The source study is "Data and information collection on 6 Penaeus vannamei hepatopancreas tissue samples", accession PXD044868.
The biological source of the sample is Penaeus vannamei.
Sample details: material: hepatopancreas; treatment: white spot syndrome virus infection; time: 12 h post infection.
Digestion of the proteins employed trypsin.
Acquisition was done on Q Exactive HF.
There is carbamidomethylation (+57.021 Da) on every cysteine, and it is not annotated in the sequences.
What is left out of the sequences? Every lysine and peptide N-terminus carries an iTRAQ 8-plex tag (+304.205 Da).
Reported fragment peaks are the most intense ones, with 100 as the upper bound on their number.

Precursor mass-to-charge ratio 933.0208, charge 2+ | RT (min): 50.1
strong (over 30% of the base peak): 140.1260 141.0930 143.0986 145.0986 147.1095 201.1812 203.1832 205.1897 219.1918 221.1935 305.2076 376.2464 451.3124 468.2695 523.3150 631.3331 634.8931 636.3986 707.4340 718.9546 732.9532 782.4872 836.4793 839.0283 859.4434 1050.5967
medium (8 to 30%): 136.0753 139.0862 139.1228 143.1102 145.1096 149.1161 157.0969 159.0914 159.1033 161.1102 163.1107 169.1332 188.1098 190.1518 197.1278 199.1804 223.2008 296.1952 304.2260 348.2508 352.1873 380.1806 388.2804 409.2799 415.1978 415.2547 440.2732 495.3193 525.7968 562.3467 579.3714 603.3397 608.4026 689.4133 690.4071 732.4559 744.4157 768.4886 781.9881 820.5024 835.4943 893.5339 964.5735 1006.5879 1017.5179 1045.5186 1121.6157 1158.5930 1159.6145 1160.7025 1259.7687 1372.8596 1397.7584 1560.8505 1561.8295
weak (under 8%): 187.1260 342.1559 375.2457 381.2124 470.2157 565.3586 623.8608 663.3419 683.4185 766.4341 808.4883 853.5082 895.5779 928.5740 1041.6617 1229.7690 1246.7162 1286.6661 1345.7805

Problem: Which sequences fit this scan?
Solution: YYLDWIQQK
Confidence in the match: very high
Lower-ranked matches: none

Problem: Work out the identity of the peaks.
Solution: 136.0753 is imm. Y, 159.0914 is imm. W, 305.2076 is intact tag, 440.2732 is a1, 451.3124 is y1, 468.2695 is b1, 562.3467 is y2-NH3, 579.3714 is y2, 603.3397 is a2, 631.3331 is b2, 689.4133 is y3-H2O, 690.4071 is y3-NH3, 707.4340 is y3, 744.4157 is b3, 820.5024 is y4, 859.4434 is b4, 1006.5879 is y5, 1017.5179 is a5, 1045.5186 is b5, 1121.6157 is y6, 1158.5930 is b6, 1286.6661 is b7, 1397.7584 is y8

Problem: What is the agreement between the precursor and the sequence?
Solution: Error in ppm: -4.0 (calculated m/z 933.0245).